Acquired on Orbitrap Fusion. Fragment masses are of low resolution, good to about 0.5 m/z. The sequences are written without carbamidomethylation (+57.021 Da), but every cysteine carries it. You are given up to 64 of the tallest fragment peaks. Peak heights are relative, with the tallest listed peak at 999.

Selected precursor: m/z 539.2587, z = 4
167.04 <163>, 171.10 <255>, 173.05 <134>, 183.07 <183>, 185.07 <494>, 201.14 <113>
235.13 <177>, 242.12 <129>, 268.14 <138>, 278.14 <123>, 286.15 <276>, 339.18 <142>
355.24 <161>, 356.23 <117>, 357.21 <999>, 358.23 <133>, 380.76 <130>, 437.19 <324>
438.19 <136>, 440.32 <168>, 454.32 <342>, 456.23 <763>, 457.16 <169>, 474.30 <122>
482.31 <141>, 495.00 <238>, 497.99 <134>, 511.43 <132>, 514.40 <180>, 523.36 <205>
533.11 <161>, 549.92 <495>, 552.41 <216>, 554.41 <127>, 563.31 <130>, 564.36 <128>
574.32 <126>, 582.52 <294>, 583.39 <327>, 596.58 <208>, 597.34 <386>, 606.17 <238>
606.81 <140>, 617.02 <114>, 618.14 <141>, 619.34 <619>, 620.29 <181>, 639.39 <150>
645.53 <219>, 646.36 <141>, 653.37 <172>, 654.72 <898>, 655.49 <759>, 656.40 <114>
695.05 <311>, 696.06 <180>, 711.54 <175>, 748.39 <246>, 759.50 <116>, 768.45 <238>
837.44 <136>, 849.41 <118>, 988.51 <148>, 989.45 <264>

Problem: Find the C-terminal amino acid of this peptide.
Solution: Arginine (R).

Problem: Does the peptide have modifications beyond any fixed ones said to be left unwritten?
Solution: Yes, list a heavy SILAC label on R19.

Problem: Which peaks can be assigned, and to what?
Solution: 185.07 = y_1 +R[+10.0083]; 357.21 = y_3 +AT; 456.23 = y_4 +V; 619.34 = y_5 +Y; 748.39 = y_6 +E; 849.41 = y_7 +T; 171.10 = b_2 +VA; 495.00 = b_9^2; 523.36 = b_10^2 +G; 653.37 = b_12^2 +FL; 768.45 = b_14^2 +TE; 339.18 = y_3-H2O; 514.40 = b_10-H2O^2; 695.05 = b_13-H2O^2; 759.50 = b_14-H2O^2; 268.14 = b_3-H2O or y_2-H2O; 286.15 = y_2 or b_3; 358.23 = y_3 M+1; 457.16 = y_4 M+1; 620.29 = y_5 M+1

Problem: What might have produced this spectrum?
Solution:
  VADPDHDHTGFLTEYVATR[+10.0083] - 0.99

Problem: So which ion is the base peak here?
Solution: Assignment for m/z 357.21: y_3, i.e. the last 3 residues (ATR), charge 1+.

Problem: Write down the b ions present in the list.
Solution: b2, b9, b10, b12 and b14.

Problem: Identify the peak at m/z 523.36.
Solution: The peak at m/z 523.36 comes from b_10^2, that is, the first 10 residues (VADPDHDHTG), charge 2+.